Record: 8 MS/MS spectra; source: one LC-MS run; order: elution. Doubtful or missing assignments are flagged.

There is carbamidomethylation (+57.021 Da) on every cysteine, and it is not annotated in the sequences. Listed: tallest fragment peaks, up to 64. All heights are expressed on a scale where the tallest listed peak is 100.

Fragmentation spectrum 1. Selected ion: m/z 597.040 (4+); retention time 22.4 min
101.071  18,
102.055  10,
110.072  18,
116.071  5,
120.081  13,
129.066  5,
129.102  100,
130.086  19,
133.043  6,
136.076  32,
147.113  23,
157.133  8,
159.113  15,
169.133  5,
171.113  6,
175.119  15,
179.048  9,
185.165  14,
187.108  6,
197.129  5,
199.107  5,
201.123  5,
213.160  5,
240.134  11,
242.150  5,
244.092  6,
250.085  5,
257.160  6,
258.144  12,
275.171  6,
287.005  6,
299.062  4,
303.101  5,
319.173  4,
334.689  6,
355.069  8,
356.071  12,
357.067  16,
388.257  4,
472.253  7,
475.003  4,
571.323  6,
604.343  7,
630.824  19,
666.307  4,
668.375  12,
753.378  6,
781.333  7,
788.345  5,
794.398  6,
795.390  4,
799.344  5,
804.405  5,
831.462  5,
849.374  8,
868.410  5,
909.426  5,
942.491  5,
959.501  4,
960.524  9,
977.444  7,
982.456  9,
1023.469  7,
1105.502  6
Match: KSVEDRFDQQ(+0.98)KNDYDQLQK
Confidence: speculative
Close rivals: KSVEDRFDQ(+0.98)QKNDYDQLQK - speculative; KSVEDRFDQQKNDYDQLQK at M+1 - speculative
Organism: Homo sapiens
Observed mass: 2384.131 Da
Interpreted peaks, taking the likeliest candidate: 129.102 -> y1-H2O, 136.076 -> imm(Y), 147.113 -> y1, 130.086 -> y1-NH3, 101.071 -> imm(Q), 120.081 -> imm(F), 258.144 -> y2-NH3, 102.055 -> imm(E), 1023.469 -> y8, 257.160 -> y2-H2O, 794.398 -> y6, 275.171 -> y2, 909.426 -> y7, 199.107 -> b2-NH3, 388.257 -> y3

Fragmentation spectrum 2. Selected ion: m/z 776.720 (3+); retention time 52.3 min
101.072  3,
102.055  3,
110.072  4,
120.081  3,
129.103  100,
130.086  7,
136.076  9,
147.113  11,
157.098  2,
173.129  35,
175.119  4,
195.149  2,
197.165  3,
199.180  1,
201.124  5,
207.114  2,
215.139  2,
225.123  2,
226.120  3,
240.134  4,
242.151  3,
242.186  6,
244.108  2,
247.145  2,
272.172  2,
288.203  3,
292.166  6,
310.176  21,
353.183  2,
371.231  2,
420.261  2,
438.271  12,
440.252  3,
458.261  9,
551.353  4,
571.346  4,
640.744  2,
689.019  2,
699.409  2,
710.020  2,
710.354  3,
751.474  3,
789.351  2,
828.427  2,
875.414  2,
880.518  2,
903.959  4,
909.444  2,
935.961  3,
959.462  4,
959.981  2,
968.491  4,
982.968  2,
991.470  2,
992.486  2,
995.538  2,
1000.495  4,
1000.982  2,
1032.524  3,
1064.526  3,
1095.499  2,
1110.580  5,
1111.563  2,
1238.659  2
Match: SLKELQEM(+15.99)DKDDESLIKYK
Confidence: good
Close rivals: none found
Organism: Homo sapiens
Observed mass: 2327.138 Da
Interpreted peaks: 129.103 -> y1-H2O, 173.129 -> a2, 310.176 -> y2, 438.271 -> y3, 147.113 -> y1, 458.261 -> b4, 136.076 -> imm(Y), 130.086 -> y1-NH3, 242.186 -> int(LK), 292.166 -> y2-H2O, 201.124 -> b2, 1110.580 -> y9, 1000.495 -> y16^2, 551.353 -> y4, 903.959 -> y15-CH4SO^2, 571.346 -> b5, 440.252 -> b4-H2O, 751.474 -> y6, 1032.524 -> y17-CH4SO^2, 710.354 -> y17^3+i, 102.055 -> imm(E), 1064.526 -> y17^2, 101.072 -> imm(Q), 242.151 -> int(LQ), 935.961 -> y15^2, 880.518 -> y7, 995.538 -> y8, 1000.982 -> b17-H2O^2, 420.261 -> y3-H2O, 789.351 -> b13^2, 991.470 -> y16-H2O^2, 1238.659 -> y10, 371.231 -> int(LKE), 710.020 -> y17^3, 699.409 -> b6

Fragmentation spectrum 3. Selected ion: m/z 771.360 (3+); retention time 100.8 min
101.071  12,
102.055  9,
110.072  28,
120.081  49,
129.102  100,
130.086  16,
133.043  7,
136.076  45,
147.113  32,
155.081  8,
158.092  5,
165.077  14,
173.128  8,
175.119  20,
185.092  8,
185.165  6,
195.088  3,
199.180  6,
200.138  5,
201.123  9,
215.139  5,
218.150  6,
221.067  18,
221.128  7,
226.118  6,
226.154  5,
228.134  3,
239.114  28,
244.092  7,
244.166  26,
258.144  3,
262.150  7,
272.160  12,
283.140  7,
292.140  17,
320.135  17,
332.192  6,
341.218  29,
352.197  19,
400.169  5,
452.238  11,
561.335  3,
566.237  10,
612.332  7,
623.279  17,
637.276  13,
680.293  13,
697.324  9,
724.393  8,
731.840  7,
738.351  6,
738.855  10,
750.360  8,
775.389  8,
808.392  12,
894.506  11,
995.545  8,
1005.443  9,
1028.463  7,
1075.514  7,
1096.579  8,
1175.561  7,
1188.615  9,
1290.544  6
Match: RYSTN(+0.98)GKITFDDYIACCVK
Confidence: firm
Close rivals: none found
Organism: Homo sapiens
Observed mass: 2311.058 Da
Interpreted peaks: 129.102 -> y1-H2O, 120.081 -> imm(F), 136.076 -> imm(Y), 147.113 -> y1, 623.279 -> b5, 130.086 -> y1-NH3, 637.276 -> y5, 680.293 -> b6, 808.392 -> b7, 452.238 -> b8-H2O^2, 566.237 -> y4, 750.360 -> y6, 1028.463 -> y8, 133.043 -> imm(C(cam)), 1290.544 -> y10

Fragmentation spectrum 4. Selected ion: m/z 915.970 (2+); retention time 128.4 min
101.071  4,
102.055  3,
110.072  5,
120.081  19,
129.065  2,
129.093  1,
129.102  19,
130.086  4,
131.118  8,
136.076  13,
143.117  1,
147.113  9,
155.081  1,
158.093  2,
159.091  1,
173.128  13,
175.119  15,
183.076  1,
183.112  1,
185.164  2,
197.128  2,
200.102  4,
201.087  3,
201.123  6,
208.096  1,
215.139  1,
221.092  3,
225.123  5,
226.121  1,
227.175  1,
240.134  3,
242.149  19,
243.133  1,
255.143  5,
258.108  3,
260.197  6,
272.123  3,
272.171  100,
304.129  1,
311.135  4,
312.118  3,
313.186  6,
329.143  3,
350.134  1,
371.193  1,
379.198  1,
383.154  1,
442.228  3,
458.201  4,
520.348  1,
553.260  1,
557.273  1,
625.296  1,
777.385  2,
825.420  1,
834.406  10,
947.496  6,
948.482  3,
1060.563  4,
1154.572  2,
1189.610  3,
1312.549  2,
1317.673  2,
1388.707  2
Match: LQAEAQELLGYQVDPR at M+1
Confidence: good
Close rivals: none found
Organism: Homo sapiens
Observed mass: 1829.925 Da (M+1 peak)
Interpreted peaks: 272.171 -> y2, 242.149 -> b2, 175.119 -> y1, 136.076 -> imm(Y), 834.406 -> y7, 313.186 -> b3, 947.496 -> y8, 255.143 -> y2-NH3, 225.123 -> b2-NH3, 200.102 -> int(QA), 311.135 -> int(QAE-H2O), 101.071 -> imm(Q), 1060.563 -> y9, 329.143 -> int(QAE), 1189.610 -> y10, 201.087 -> int(AE), 272.123 -> int(AEA), 221.092 -> int(GY), 258.108 -> int(QE), 102.055 -> imm(E), 442.228 -> b4, 158.093 -> y1-NH3, 777.385 -> y6, 1388.707 -> y12, 1317.673 -> y11, 227.175 -> int(LL), 371.193 -> int(QEL), 243.133 -> int(EL), 183.076 -> int(AE-H2O), 215.139 -> int(EL-CO)

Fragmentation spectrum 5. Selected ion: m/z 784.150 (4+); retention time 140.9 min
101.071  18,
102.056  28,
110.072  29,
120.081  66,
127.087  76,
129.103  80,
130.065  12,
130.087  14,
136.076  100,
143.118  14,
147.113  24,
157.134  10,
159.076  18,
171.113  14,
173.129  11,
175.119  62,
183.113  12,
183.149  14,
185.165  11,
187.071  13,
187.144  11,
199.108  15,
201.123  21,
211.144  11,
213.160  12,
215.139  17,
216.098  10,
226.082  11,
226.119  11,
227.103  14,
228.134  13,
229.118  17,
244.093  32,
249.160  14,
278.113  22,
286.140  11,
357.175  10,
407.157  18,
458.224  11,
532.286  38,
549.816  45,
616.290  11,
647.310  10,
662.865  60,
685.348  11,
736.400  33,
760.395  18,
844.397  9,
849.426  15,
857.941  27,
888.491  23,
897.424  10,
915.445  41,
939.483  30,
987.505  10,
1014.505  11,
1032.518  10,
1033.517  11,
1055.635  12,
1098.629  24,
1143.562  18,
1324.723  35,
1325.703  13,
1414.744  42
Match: N(+0.98)ALKQETEVELYNEFPEPIKLDKNDR
Confidence: firm
Close rivals: none found
Organism: Homo sapiens
Observed mass: 3132.571 Da
Interpreted peaks: 136.076 -> imm(Y), 120.081 -> imm(F), 175.119 -> y1, 662.865 -> y11^2, 549.816 -> y9^2, 915.445 -> b8, 532.286 -> y4, 1324.723 -> y11, 736.400 -> y12^2, 244.093 -> int(NE), 939.483 -> y15^2, 102.056 -> imm(E), 857.941 -> y14^2, 1098.629 -> y9, 888.491 -> y7, 278.113 -> int(YN), 201.123 -> int(EV-CO), 760.395 -> y6, 101.071 -> imm(Q), 1143.562 -> b10, 407.157 -> int(YNE), 159.076 -> a2, 229.118 -> int(EV), 199.108 -> int(PE-CO), 849.426 -> y14-NH3^2, 183.149 -> int(PI-CO), 227.103 -> int(PE), 187.071 -> b2, 226.082 -> int(NE-H2O), 211.144 -> int(PI), 1014.505 -> b9, 458.224 -> b8^2, 685.348 -> b6, 216.098 -> int(NE-CO), 647.310 -> y5, 897.424 -> b8-H2O, 987.505 -> y16-NH3^2

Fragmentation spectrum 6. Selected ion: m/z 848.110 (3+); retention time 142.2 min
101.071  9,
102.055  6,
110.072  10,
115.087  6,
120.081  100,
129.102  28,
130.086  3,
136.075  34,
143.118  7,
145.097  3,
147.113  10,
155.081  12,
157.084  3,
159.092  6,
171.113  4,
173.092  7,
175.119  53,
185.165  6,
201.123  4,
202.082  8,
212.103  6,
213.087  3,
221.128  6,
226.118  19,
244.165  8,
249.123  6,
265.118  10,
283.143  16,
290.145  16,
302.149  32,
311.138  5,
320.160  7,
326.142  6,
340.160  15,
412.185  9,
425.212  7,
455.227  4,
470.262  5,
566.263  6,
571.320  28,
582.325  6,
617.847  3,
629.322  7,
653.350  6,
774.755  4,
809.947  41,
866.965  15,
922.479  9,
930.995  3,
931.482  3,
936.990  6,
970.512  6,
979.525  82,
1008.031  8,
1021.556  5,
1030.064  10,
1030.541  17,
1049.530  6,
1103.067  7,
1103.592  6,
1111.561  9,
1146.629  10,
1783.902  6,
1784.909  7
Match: ATFYTPQNPSSLAPAPLRPLEDR at M+1
Confidence: good
Close rivals: none found
Organism: Homo sapiens
Observed mass: 2541.308 Da (M+1 peak)
Interpreted peaks: 120.081 -> imm(F), 979.525 -> y18^2, 175.119 -> y1, 809.947 -> y15^2, 136.075 -> imm(Y), 302.149 -> b3-H2O, 226.118 -> int(PQ), 290.145 -> y2, 283.143 -> int(FY-CO), 866.965 -> y16^2, 340.160 -> int(PQN), 155.081 -> b2-H2O, 1146.629 -> y10-NH3, 265.118 -> int(YT), 412.185 -> int(TFY), 101.071 -> imm(Q), 922.479 -> y17-NH3^2, 173.092 -> b2, 320.160 -> b3, 629.322 -> y5, 1103.067 -> y20-NH3^2, 249.123 -> int(TF), 582.325 -> y10^2, 102.055 -> imm(E), 970.512 -> y18-H2O^2, 212.103 -> int(NP), 566.263 -> b5-H2O, 221.128 -> int(TF-CO), 311.138 -> int(FY), 201.123 -> int(SL), 145.097 -> a2, 617.847 -> y11^2, 930.995 -> y17^2

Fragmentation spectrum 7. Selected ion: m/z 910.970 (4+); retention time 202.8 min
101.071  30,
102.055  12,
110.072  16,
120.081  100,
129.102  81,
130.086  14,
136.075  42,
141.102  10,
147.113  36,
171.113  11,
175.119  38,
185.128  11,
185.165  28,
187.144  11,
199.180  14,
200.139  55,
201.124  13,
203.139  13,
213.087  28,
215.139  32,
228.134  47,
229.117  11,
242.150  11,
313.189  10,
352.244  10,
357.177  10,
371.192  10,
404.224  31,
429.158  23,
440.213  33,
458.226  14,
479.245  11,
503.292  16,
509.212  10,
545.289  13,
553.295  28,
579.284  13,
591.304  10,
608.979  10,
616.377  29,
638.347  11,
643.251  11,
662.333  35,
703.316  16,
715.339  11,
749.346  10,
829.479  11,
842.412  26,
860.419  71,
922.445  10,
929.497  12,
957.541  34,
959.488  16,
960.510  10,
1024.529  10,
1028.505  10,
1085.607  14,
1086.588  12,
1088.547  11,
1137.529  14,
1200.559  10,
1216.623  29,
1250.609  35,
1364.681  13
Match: FGAGATAGNIPPPPPGCPPNAAQLAVMQGANVLVTQR at M+1
Confidence: good
Close rivals: none found
Organism: Homo sapiens
Observed mass: 3639.851 Da (M+1 peak)
Interpreted peaks: 120.081 -> imm(F), 860.419 -> b10, 175.119 -> y1, 957.541 -> y9, 404.224 -> y3, 101.071 -> imm(Q), 1216.623 -> y11, 616.377 -> y5, 842.412 -> b10-H2O, 503.292 -> y4, 1085.607 -> y10, 579.284 -> int(PPNAAQ), 829.479 -> y7

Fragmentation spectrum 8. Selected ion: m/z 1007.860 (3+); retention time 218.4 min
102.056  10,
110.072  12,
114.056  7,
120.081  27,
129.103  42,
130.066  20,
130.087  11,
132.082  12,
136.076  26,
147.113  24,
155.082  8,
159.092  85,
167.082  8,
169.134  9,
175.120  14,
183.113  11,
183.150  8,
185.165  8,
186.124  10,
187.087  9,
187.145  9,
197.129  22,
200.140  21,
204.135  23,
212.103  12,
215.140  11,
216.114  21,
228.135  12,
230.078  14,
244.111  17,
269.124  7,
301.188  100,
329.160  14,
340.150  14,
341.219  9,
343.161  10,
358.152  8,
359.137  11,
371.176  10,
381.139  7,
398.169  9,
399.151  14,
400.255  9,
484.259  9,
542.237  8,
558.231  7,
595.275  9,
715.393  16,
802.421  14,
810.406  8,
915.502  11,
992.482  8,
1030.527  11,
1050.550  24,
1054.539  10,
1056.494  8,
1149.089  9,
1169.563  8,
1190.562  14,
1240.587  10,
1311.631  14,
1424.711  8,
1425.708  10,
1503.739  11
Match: LTLPN(+0.98)GEPVPCLLLANKCDLSPWAVSR
Confidence: tentative
Close rivals: LTLPNGEPVPCLLLANKCDLSPWAVSR at M+1 - speculative
The extra dalton could be deamidation or an isotope peak.
Organism: Homo sapiens
Observed mass: 3020.558 Da
Interpreted peaks, taking the likeliest candidate: 159.092 -> imm(W), 1050.550 -> y18^2, 197.129 -> b2-H2O, 715.393 -> y6, 175.120 -> y1, 802.421 -> y7, 399.151 -> int(PN(+0.98)GE), 1190.562 -> y10, 215.140 -> b2, 1030.527 -> y9, 1503.739 -> y13, 915.502 -> y8, 102.056 -> imm(E), 371.176 -> int(PCL), 484.259 -> int(PCLL), 187.145 -> a2, 595.275 -> int(PN(+0.98)GEPV)

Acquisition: Material from Homo sapiens was analysed. Experimental condition: material: peripheral blood mononuclear cells; treatment: inflammatory stimulation; extract: cytoplasmic protein fraction; method: Q Exactive, shotgun LC-MS/MS. Peptides were produced with trypsin as the protease. Fragmentation by HCD.